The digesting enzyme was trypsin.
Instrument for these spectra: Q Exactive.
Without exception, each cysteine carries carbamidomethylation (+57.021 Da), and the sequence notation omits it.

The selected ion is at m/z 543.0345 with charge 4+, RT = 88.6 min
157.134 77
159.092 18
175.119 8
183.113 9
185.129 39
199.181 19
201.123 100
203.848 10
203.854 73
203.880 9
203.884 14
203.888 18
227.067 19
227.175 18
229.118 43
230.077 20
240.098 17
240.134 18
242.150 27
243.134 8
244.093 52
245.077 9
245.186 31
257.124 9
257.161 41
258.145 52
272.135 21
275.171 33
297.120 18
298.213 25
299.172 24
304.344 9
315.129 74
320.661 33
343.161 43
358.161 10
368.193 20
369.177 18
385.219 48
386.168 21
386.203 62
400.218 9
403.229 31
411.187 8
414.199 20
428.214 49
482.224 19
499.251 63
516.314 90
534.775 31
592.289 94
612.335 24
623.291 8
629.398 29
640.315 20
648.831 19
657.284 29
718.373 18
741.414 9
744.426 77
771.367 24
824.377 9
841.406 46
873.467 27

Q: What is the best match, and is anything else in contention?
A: RDRPDISIDDLEDLLQQK (0.99)

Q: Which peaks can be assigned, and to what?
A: y2-H2O at 257.16; y2-NH3 at 258.15; b2 at 272.14; y2 at 275.17; b5++ at 320.66; internal-DLE at 358.16; y3-H2O at 385.22; y3-NH3 at 386.20; y3 at 403.23; y4 at 516.31; b9++ at 534.78; b10++ at 592.29; b5-NH3 at 623.29; y5 at 629.40; b5 at 640.32; b11++ at 648.83; y6 at 744.43; y7 at 873.47

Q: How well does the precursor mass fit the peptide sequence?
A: The error is +0.7 ppm, given a calculated m/z of 543.0341.